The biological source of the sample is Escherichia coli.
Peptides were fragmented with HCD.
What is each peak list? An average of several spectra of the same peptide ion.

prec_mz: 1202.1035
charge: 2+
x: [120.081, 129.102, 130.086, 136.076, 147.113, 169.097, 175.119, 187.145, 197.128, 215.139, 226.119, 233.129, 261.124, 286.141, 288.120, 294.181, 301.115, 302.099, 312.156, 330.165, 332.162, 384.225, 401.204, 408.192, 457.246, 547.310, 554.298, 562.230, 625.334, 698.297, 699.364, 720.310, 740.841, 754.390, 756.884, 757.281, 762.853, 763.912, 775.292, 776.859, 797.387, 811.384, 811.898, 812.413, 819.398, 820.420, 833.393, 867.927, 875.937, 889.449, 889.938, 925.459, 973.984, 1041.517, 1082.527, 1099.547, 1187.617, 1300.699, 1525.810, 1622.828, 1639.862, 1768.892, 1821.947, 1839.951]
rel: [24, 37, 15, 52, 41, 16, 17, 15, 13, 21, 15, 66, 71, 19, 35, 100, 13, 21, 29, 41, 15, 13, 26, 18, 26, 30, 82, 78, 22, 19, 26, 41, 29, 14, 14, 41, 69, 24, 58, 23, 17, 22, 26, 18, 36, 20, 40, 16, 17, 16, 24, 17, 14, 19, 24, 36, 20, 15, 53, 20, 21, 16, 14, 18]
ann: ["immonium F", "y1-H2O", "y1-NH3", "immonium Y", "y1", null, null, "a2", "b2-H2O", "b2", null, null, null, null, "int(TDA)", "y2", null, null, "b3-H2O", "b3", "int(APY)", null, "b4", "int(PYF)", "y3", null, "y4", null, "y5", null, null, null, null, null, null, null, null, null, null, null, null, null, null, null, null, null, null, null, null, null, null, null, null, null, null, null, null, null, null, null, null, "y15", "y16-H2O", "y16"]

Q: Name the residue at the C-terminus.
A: K = lysine.

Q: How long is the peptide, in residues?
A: 21 residues long.

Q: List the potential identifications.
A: ITDAYAENPQIANLLLAPYFK + a potassium ion in place of a proton (+37.956 Da) (site open) (confident, 99%)

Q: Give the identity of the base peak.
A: m/z: 294.181 | Ion: y2 | Description: the last 2 residues (FK), charge 1+